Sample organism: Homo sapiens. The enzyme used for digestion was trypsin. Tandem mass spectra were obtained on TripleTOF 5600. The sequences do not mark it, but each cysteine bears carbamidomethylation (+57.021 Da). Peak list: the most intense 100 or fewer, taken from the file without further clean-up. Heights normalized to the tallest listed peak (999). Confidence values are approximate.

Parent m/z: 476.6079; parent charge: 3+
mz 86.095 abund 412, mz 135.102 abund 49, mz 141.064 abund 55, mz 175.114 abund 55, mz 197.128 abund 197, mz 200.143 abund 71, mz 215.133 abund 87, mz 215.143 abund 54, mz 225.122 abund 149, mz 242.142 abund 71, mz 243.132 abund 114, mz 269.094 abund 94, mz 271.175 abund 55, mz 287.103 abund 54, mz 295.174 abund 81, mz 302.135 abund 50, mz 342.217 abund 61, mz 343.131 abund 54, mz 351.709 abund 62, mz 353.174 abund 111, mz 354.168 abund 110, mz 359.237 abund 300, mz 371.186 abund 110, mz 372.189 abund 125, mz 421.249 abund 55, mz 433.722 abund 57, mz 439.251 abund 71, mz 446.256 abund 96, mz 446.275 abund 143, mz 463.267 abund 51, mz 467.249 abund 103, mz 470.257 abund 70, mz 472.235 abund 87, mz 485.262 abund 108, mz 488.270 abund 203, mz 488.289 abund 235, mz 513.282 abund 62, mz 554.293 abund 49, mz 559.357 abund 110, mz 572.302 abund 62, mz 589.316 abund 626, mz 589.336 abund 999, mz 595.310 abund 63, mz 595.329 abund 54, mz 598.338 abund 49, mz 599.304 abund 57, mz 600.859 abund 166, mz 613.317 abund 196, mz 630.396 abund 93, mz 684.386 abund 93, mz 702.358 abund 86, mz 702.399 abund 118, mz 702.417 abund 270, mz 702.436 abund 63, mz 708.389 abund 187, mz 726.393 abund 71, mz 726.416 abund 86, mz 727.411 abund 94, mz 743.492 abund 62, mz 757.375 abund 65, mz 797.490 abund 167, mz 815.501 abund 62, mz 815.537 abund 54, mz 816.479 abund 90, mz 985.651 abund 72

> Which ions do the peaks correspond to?
| m/z | ion |
|---|---|
| 86.095 | imm L/I |
| 215.143 | a2 |
| 225.122 | b2-H2O |
| 243.132 | b2 |
| 271.175 | y2-NH3 |
| 295.174 | y5(2+) |
| 302.135 | internal TEA |
| 342.217 | y3-NH3 |
| 351.709 | y6(2+) |
| 354.168 | b3-H2O |
| 359.237 | y3 |
| 467.249 | b4-H2O |
| 485.262 | b4 |
| 488.289 | y4 |
| 572.302 | y5-NH3 |
| 589.336 | y5 |
| 595.310 | b5-H2O |
| 613.317 | b5 |
| 702.417 | y6 |
| 708.389 | b6-H2O |
| 726.393 | b6 |
| 797.490 | y7-H2O |
| 815.501 | y7 |

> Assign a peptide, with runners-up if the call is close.
  ELELQILTEAIR [0.99]

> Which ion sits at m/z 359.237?
m/z: 359.237 | Ion: y3 | Description: the last 3 residues (AIR), charge 1+

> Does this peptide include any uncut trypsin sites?
No missed sites.

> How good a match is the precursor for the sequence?
m/z calculated: 476.6083. Resulting error: -0.9 ppm.

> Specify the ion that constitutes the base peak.
m/z 589.336 corresponds to y5, i.e. the last 5 residues (TEAIR), charge 1+.